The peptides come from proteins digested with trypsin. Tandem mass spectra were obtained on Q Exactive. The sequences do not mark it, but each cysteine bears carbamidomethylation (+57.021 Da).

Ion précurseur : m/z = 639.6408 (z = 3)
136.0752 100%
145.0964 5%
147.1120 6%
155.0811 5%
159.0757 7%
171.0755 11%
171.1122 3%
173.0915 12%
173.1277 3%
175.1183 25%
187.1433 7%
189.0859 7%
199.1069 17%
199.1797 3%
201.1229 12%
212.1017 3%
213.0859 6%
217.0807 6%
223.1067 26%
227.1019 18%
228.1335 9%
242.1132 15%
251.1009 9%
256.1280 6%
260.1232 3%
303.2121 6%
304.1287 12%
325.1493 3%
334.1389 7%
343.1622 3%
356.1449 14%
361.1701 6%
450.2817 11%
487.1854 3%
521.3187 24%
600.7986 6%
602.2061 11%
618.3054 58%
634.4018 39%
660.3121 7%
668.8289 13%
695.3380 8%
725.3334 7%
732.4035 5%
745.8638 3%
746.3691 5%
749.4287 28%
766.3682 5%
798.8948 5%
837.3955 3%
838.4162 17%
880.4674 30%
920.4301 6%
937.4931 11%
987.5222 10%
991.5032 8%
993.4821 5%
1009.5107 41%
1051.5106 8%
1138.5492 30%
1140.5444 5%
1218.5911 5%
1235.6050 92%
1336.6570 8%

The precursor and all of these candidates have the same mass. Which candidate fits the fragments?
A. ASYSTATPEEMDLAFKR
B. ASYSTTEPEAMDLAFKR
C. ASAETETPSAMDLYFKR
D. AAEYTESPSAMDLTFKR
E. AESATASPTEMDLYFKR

Pick A, ASYSTATPEEMDLAFKR. Series b and y, matched ions: 14 for A, 8 for B, 4 for C, 3 for D and 3 for E.

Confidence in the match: 0.99
Annotation:
ion	m/z
y1	175.12
y2	303.21
y3	450.28
y4	521.32
y5	634.40
y6	749.43
y7	880.47
y8	1009.51
y9	1138.55
y10	1235.61
y10++	618.31
y11	1336.66
y11++	668.83
b2	159.08
y6-NH3	732.40
y8-H2O	991.50
y11-NH3++	660.31
y12-H2O++	695.34
y13-H2O++	745.86
b3-H2O	304.13
internal TA-CO	145.10
internal TA-H2O	155.08
internal ST-H2O	171.08
internal TP-CO	171.11
internal TA	173.09
internal ST	189.09
internal TP	199.11
internal SY-CO	223.11
internal PE	227.10
internal STA-H2O	242.11
internal SY	251.10
internal STA	260.12
internal PEE	356.14
internal STAT	361.17
internal PEEM	487.19
internal PEEMD	602.21
imm Y	136.08